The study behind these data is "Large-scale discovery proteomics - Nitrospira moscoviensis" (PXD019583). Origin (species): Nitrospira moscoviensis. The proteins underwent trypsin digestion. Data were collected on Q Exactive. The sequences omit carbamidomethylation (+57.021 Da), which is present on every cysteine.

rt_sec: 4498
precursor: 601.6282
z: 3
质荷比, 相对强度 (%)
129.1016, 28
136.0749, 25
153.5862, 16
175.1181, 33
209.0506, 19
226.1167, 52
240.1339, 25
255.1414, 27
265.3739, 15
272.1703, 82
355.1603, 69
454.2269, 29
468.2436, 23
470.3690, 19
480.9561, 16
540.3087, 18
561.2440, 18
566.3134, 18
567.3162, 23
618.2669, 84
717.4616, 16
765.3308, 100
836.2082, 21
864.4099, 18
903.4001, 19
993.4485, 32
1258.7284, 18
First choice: VGTVDLPQEVFGCEPR (prob. 0.90)
Error: -2.3 ppm; Backbone bonds with an ion: 7 of 15; Protein: Large ribosomal subunit protein uL4 (rplD, A0A0K2G9L7); Position in protein: 14-29; Protein's organism: Nitrospira moscoviensis; Measured neutral mass: 1801.863 Da; Residues the ladder does not order: V1-Q8, C13-E14
Marked peaks: 129.10 is a2, 175.12 is y1, 226.12 is int PQ, 240.13 is b3-H2O, 255.14 is y2-NH3, 272.17 is y2, 355.16 is int PQE, 454.23 is b5-H2O, 468.24 is int LPQE, 561.24 is y4, 567.32 is b6-H2O, 618.27 is y5, 765.33 is y6, 864.41 is y7, 993.45 is y8